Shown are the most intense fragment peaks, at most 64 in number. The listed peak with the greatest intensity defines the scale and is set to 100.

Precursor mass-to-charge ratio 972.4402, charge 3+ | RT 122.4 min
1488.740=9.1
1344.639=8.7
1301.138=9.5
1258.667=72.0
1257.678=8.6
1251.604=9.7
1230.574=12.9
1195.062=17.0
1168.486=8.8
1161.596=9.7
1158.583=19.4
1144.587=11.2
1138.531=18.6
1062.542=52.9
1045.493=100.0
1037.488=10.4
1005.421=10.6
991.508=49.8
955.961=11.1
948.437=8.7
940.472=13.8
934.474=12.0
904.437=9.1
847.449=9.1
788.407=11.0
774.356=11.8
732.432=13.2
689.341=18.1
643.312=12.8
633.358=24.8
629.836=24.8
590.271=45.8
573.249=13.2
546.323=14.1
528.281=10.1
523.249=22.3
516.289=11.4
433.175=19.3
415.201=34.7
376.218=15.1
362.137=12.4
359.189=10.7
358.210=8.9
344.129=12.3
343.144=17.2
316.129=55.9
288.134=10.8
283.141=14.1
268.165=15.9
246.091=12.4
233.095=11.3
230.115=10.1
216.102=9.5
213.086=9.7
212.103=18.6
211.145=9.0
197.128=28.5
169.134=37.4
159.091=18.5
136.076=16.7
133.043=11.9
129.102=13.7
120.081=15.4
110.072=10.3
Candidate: MTEAPLMC(+57.02)AYC(+57.02)VTEPVAGSDVSGIQTK
ID confidence: probable
Not ruled out: -
Precursor error: -8.0 ppm; Cleavages seen: 18 of 26; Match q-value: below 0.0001; From protein: Medium-chain specific acyl-CoA dehydrogenase, mitochondrial (DPMN_179568, A0A9D4IKW3); Protein positions: 151-177; Observed mass: 2914.299 Da
Fragment assignments: y1-H2O at 129.10, imm C(cam) at 133.04, imm Y at 136.08, b2 at 233.10, int. PVA at 268.17, b3-H2O at 344.13, y3-H2O at 358.21, y3-NH3 at 359.19, b3 at 362.14, y3 at 376.22, b4 at 433.18, y5 at 546.32, int. PLMC(+57.02)A at 573.25, y13++ at 629.84, y6 at 633.36, b6 at 643.31, y7 at 732.43, b7 at 774.36, y8 at 847.45, y9 at 934.47, y18++ at 955.96, y10 at 991.51, b9 at 1005.42, y11 at 1062.54, y12-NH3 at 1144.59, y12 at 1161.60, b10 at 1168.49, y13 at 1258.67, y15 at 1488.74
Probably mixed in: WEVLISDYHDLSGDKLPC(+57.02)VVPSAC(+57.02)R, charge 3, m/z 972.81; its peaks: b2 at 316.13, b3 at 415.20, b4 at 528.28, y5 at 590.27, y6 at 689.34, y7 at 788.41, y8 at 948.44, y9 at 1045.49, y10 at 1158.58

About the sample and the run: Sample organism: Dreissena rostriformis bugensis. Sample details: material: digestive gland. Proteolysis was carried out with trypsin. Instrument for these spectra: Q Exactive HF-X.